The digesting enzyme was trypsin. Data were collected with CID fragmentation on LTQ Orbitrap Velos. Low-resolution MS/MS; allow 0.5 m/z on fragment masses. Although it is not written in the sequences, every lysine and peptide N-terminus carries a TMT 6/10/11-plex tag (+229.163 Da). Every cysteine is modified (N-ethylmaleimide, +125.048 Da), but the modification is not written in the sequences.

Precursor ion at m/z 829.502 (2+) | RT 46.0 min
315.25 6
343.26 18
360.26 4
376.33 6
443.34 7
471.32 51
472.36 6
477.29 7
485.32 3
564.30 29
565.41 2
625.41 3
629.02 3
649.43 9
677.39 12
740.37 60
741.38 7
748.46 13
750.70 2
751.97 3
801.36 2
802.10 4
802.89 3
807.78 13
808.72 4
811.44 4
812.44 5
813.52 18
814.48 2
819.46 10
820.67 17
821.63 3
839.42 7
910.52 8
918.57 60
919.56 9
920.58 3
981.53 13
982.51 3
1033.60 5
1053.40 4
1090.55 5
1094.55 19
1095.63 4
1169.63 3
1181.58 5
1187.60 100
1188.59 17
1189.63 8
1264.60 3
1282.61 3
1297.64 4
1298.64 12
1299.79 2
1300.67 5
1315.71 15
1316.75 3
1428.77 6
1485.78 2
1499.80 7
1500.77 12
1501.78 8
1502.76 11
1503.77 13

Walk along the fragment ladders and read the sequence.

Neutral precursor mass: 1656.989 Da, from m/z 829.502 at charge 2+.

y ions read from the C-terminal end; the starting point is water plus a proton (19.018):
y1 376.33: +357.31 = K(+229.16)
y2 477.29: +100.96 = T
y3 564.30: +87.01 = S
y4 677.39: +113.09 = L/I
y5 748.46: +71.07 = A
y6 819.46: +71.00 = A
y7 918.57: +99.11 = V
y8 1033.60: +115.03 = D
y9 1090.55: +56.95 = G
y10 1187.60: +97.05 = P
y11 1315.71: +128.11 = Q
Interval from the last y ion to the full peptide (MH+): 342.29 = L/I with the terminal +229.16

Here is the b series, read from the N-terminus and starting from a proton (1.007):
b1 343.26: +342.25 = L/I with the terminal +229.16
b2 471.32: +128.06 = Q
b4 625.41: +154.09 = maybe G + P; order not shown
b5 740.37: +114.96 = D
b6 839.42: +99.05 = V
b7 910.52: +71.10 = A
b8 981.53: +71.01 = A
b9 1094.55: +113.02 = L/I
b10 1181.58: +87.03 = S
b11 1282.61: +101.03 = T
Difference between MH+ less water and the last b ion: 357.38 = K(+229.16)

For the matched peptide, LQPGDVAAISTK, the calculated mass is 1656.982 Da. The mass differences alone cannot distinguish L from I.

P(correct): 99%
Fragment matches:
- a1, 315.25
- b1, 343.26
- y1, 376.33
- a2, 443.34
- b2, 471.32
- b2 iso1, 472.36
- y2, 477.29
- y3, 564.30
- y3 iso1, 565.41
- b4, 625.41
- y11-18^2, 649.43
- y4, 677.39
- b5, 740.37
- b5 iso1, 741.38
- y5, 748.46
- a6, 811.44
- y6, 819.46
- prec-18^2, 820.67
- b6, 839.42
- b7, 910.52
- y7, 918.57
- y7 iso1, 919.56
- b8, 981.53
- b8 iso1, 982.51
- y8, 1033.60
- y9, 1090.55
- b9, 1094.55
- b9 iso1, 1095.63
- y10-18, 1169.63
- b10, 1181.58
- y10, 1187.60
- y10 iso1, 1188.59
- b11-18, 1264.60
- b11, 1282.61
- y11-18, 1297.64
- y11-17, 1298.64
- y11-17 iso1, 1299.79
- y11, 1315.71
- y11 iso1, 1316.75